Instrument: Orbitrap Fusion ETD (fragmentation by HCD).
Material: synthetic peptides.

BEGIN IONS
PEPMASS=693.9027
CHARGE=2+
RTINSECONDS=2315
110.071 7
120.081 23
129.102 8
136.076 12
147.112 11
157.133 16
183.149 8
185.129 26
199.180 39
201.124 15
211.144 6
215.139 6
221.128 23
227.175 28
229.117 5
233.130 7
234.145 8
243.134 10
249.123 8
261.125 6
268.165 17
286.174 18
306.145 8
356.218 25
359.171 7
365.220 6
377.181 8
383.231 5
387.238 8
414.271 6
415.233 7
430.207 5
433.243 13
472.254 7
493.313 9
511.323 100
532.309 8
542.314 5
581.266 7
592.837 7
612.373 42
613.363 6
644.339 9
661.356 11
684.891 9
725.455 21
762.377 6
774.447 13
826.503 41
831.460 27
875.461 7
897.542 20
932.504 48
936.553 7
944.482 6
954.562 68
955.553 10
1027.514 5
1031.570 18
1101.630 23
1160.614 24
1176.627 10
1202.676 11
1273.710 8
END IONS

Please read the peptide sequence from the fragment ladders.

The neutral mass calculated from the precursor m/z 693.9027 and charge 2+ is 1385.791 Da.

y ladder as read from the C-terminus, with water plus a proton (19.018) as the base:
y1 147.112: +128.094 = K
y 414.271: +267.159 = a gap that this step does not resolve
y 511.323: +97.052 = P
y 612.373: +101.050 = T
y 725.455: +113.082 = L/I
y 826.503: +101.048 = T
y 897.542: +71.039 = A
y 954.562: +57.020 = G
y 1101.630: +147.068 = F
y 1202.676: +101.046 = T
y 1273.710: +71.034 = A
Last y -> MH+ (whole peptide): 113.09 = L/I

b ions, from the N-terminus, starting at a proton (1.007):
b2 185.129: +184.122 = a gap consistent with A + L/I
b3 286.174: +101.045 = T
b4 433.243: +147.069 = F

Result: LATFGATLTP(267.159 Da)K, incomplete where a mass is shown. Each L may be isoleucine.

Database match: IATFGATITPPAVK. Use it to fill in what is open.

The gap of 267.159 is PAV, calculated 267.158.
Whole peptide: calculated 1385.792 Da, measured 1385.791.

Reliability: near certain
Fragment ions:
511.323,y5
954.562,y10
612.373,y6
826.503,y8
185.129,b2
120.081,Imm-F
221.128,int(TF-CO)
1101.630,y11
725.455,y7
897.542,y9
286.174,b3
268.165,b3-H2O
157.133,a2
433.243,b4
1202.676,y12
147.112,y1
955.553,y10+i
644.339,b7-H2O
684.891,prec-H2O^2
129.102,y1-H2O
1273.710,y13
306.145,int(TFG)
377.181,int(ATFG)
249.123,int(TF)
936.553,y10-H2O
592.837,y12-H2O^2
415.233,b4-H2O
472.254,b5-H2O
215.139,int(TI)
365.220,int(PPAV)
414.271,y4
542.314,y11-H2O^2